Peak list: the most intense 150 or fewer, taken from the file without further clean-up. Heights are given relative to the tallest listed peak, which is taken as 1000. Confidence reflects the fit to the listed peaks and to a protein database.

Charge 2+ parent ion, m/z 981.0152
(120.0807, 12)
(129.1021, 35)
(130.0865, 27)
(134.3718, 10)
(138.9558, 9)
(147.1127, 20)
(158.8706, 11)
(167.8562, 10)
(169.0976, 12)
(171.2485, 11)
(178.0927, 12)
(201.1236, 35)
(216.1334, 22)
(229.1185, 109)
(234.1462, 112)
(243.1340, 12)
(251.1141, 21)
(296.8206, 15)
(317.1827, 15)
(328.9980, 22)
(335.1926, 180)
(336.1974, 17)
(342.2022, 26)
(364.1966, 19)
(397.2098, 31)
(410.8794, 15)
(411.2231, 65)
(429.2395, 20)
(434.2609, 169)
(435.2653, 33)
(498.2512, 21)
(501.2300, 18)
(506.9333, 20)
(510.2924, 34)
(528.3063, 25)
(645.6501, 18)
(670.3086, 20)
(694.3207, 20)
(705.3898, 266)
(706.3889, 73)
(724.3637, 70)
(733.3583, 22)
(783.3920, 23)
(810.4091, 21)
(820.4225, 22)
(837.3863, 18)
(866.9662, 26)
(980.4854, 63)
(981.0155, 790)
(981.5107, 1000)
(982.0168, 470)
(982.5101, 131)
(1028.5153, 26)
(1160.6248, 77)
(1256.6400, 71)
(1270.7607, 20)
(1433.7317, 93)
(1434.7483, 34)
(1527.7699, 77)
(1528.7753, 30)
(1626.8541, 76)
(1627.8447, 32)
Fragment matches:
| m/z | ion |
|---|---|
| 147.1127 | y1 |
| 234.1462 | y2 |
| 335.1926 | y3 |
| 434.2609 | y4 |
| 705.3898 | y6 |
| 820.4225 | y7 |
| 1160.6248 | y10 |
| 1433.7317 | y13 |
| 810.4091 | y15++ |
| 866.9662 | y16++ |
| 229.1185 | b2 |
| 342.2022 | b3 |
| 429.2395 | b4 |
| 528.3063 | b5 |
| 1028.5153 | b10 |
| 1256.6400 | b12 |
| 1527.7699 | b14 |
| 1626.8541 | b15 |
| 129.1021 | y1-H2O |
| 130.0865 | y1-NH3 |
| 216.1334 | y2-H2O |
| 317.1827 | y3-H2O |
| 411.2231 | b4-H2O |
| 510.2924 | b5-H2O |
| 783.3920 | b8-H2O |
| 201.1236 | a2 |
| 981.0155 | precursor++ |
| 243.1340 | EL internal |
| 336.1974 | y3 isotope |
| 435.2653 | y4 isotope |
| 706.3889 | y6 isotope |
| 981.5107 | precursor++ isotope |
| 982.0168 | precursor++ 2nd isotope |
| 982.5101 | precursor++ 3rd isotope |
| 1528.7753 | b14 isotope |
| 1627.8447 | b15 isotope |
Best hit: VELSVSGQ[Deamidated]NLLDRDVTSK
ID confidence: 98%
Modifications: deamidation on Q8 | Monoisotopic mass: 1960.0113 Da | Mass error: +2.3 ppm | Explained intensity: 88% | Cleavages seen: 12 of 17 | From protein: Copine-2 (CPNE2, Q96FN4) | Location: 26-43 | Protein's organism: Homo sapiens | Order not fixed by the main ion series: V1-E2, S6-Q8, N9-L10, R13-D14

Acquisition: The sample was prepared from Homo sapiens. Proteolysis: trypsin. The peptide ions were fragmented by HCD.